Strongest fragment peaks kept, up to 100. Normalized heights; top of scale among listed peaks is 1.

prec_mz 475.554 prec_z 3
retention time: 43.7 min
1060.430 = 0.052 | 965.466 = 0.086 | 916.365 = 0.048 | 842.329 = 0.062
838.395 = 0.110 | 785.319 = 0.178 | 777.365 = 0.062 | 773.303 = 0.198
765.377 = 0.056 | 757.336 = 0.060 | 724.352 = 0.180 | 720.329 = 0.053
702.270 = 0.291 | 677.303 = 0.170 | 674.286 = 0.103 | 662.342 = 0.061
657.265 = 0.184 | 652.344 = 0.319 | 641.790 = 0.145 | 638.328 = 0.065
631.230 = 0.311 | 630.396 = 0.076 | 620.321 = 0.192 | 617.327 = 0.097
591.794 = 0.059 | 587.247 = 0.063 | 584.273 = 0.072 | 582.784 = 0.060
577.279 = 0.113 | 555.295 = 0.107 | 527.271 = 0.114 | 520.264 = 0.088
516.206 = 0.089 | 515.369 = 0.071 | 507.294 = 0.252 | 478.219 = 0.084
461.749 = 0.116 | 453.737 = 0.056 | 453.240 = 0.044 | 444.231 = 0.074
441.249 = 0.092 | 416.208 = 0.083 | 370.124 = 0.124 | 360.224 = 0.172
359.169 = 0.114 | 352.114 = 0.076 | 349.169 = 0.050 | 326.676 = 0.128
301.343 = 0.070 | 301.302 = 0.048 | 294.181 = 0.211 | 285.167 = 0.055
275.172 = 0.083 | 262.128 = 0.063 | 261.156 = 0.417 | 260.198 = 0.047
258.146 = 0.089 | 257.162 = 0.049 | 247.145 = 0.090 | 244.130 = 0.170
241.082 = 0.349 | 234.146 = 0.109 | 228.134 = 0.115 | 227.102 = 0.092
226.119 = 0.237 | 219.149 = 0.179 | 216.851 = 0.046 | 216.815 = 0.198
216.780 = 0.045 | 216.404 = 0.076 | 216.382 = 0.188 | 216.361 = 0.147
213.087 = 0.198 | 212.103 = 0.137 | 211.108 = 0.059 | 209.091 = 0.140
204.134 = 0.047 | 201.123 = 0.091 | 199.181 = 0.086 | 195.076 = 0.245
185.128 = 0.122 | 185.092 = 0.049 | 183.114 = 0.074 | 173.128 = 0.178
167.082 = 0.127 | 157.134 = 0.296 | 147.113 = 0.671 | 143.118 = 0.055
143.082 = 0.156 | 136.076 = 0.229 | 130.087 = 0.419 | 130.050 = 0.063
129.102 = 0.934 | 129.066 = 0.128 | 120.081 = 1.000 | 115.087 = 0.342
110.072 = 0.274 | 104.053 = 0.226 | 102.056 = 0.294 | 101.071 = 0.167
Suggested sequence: AADREDDPNFFK (confidence 0.99)
Chemical formula: C62H89N17O22
Share of listed intensity explained: 35%
Bonds covered: 8 of 11
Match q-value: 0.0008
From protein: Glutamate dehydrogenase 1, mitochondrial (Glud1, P26443)
Order taken from the database: R4-D7
Fragment matches:
  102.056 immonium E
  115.087 a2
  120.081 immonium F
  129.102 y1-18
  130.087 y1-17
  143.082 b2
  147.113 y1
  294.181 y2
  326.676 y5^2
  359.169 PNF internal
  441.249 y3
  516.206 DRED internal
  555.295 y4
  584.273 y9^2
  641.790 y10^2
  652.344 y5
  677.303 y11^2
  773.303 b7

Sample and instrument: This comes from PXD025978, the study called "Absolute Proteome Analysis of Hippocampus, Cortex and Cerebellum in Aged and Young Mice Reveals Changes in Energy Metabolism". The origin of the sample is Mus musculus. Recorded for this sample: strain: C57BL/10J; extract: SDS lysate, MED FASP LysC and trypsin digest. enzyme=trypsin. Which instrument and fragmentation? Q Exactive HF and HCD.